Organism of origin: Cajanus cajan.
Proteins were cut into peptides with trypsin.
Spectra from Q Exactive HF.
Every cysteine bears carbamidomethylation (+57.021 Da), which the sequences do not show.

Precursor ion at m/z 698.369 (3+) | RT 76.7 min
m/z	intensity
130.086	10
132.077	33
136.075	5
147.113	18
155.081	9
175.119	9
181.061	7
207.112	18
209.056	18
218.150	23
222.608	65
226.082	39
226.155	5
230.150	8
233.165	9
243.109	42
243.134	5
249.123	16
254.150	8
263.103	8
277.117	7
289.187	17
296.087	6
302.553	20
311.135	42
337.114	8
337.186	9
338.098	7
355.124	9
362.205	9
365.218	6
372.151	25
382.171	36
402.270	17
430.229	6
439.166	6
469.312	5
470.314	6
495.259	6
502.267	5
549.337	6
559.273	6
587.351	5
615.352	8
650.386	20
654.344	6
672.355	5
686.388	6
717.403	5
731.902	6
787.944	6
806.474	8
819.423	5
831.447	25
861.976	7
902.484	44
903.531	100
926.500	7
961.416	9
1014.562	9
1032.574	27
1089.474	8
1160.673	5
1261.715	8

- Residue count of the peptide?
  Residue count: 19.

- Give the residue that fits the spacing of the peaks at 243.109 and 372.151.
  A residue mass of 129.043, that of glutamate (E), matches the observed gap of 129.042.

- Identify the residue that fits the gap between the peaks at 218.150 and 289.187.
  Observed 71.037, residue mass 71.037, matched to alanine (A).

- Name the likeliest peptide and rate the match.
  NQEFIEATKEPGVTFLAAK
Match confidence: 99%

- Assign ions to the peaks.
  - y1-NH3, 130.086
- y1, 147.113
- internal PG, 155.081
- y2, 218.150
- b2-NH3, 226.082
- internal TK, 230.150
- b2, 243.109
- internal IE, 243.134
- internal TF, 249.123
- internal PGV, 254.150
- internal EF, 277.117
- y3, 289.187
- b3-NH3, 355.124
- internal TFL, 362.205
- b3, 372.151
- y4, 402.270
- internal EATK, 430.229
- internal PGVTF, 502.267
- y5, 549.337
- internal PGVTFL, 615.352
- y6, 650.386
- y15++, 787.944
- y8, 806.474
- y9, 903.531
- y10-H2O, 1014.562
- y10, 1032.574
- y11, 1160.673
- y12, 1261.715

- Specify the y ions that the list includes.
  y1, y2, y3, y4, y5, y6, y8, y9, y10, y11, y12 and y15.